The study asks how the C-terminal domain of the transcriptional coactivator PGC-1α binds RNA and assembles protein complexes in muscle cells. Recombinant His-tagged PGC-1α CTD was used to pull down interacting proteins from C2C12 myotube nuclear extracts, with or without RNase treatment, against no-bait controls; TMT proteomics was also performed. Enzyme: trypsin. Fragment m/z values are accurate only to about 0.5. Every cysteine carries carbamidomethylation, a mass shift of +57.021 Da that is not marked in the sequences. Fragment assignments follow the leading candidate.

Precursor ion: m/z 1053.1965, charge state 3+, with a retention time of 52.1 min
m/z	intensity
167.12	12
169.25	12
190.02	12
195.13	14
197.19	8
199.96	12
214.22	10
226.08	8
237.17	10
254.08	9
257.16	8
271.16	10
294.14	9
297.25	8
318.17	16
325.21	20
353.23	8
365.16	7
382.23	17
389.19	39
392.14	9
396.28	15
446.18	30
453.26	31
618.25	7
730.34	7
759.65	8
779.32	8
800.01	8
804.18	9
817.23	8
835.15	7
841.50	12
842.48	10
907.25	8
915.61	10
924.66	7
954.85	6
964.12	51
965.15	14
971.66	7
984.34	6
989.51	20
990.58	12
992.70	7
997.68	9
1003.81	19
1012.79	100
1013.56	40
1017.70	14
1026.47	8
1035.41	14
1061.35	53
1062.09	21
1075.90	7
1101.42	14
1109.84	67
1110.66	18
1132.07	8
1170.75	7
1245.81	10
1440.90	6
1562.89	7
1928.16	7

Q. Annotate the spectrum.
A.
ion	m/z
y19++	1012.79
y21++	1109.84
y20++	1061.35
y18++	964.12
b3	389.19
b4	446.18
y9	989.51
b2	318.17
b3++	195.13
y9 isotope	990.58
b8	841.50
b1	190.02
y11 or b24-H2O++	1245.81
y17++	915.61
y4	392.14
y15++	817.23
y7	779.32
y14	1562.89

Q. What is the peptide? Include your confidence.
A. (ac)-M(ox)QAGPVQAVPPPPPVATESKQPIEEEASSK
P(correct): 0.99
Other possibilities: n/a

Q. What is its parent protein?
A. Splicing factor 3A subunit 1 (Sf3a1, Q8K4Z5), residues 1 to 30 (other genes whose proteins hold it: 1).

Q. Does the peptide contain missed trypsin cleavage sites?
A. After K20; 1 in total.

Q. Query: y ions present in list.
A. y4, y7, y9, y14, y15, y17, y18, y19, y20 and y21.

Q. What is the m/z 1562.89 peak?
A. m/z 1562.89 is assigned as y14, that is, the last 14 residues (TESKQPIEEEASSK), charge 1+.